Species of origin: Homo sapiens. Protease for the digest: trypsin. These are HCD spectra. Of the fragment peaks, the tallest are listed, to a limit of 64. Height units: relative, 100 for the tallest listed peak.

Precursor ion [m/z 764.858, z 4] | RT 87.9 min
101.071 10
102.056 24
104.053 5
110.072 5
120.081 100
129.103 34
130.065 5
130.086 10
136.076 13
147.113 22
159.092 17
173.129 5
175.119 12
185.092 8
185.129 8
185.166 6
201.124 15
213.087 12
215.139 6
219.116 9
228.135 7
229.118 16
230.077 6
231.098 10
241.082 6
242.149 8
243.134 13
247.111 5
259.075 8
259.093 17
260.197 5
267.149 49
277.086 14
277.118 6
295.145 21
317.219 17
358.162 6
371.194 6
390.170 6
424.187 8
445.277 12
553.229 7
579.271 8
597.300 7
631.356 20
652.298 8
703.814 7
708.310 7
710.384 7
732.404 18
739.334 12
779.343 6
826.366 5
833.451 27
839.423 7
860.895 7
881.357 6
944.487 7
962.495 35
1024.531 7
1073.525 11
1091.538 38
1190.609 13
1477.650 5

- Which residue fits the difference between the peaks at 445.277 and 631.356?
  Delta = 186.079; match: tryptophan (W) (residue mass 186.079).

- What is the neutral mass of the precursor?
  Taking the proton mass 1.00728 off the m/z and then multiplying by 4 gives 3055.403 Da.

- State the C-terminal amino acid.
  Lysine (K)

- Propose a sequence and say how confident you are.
  FFEEVNDPAKNDALEM[Oxidation]VEETTWQGLK, 0.99

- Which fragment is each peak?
  147.113 = y1 +K, 260.197 = y2 +L, 317.219 = y3 +G, 445.277 = y4 +Q, 631.356 = y5 +W, 732.404 = y6 +T, 833.451 = y7 +T, 962.495 = y8 +E, 1091.538 = y9 +E, 1190.609 = y10 +V, 295.145 = b2 +FF, 424.187 = b3 +E, 553.229 = b4 +E, 652.298 = b5 +V, 703.814 = b12(2+), 1477.650 = b13 +A, 739.334 = b13(2+), 129.103 = y1-H2O, 130.086 = y1-NH3, 944.487 = y8-H2O, 1073.525 = y9-H2O, 267.149 = a2, 185.092 = internal DP-CO, 185.129 = internal AL, 201.124 = internal EV-CO, 213.087 = internal DP, 215.139 = internal LE-CO, 219.116 = internal M[Oxidation]V-CO, 229.118 = internal EV, 230.077 = internal ND, 231.098 = internal ET, 241.082 = internal EE-H2O, 243.134 = internal LE, 247.111 = internal M[Oxidation]V, 259.075 = internal EM[Oxidation]-H2O, 259.093 = internal EE, 277.086 = internal EM[Oxidation], 277.118 = internal FE, 358.162 = internal EEV, 390.170 = internal LEM[Oxidation], 597.300 = internal PAKNDA, 101.071 = immonium Q, 102.056 = immonium E, 104.053 = immonium M, 120.081 = immonium F, 159.092 = immonium W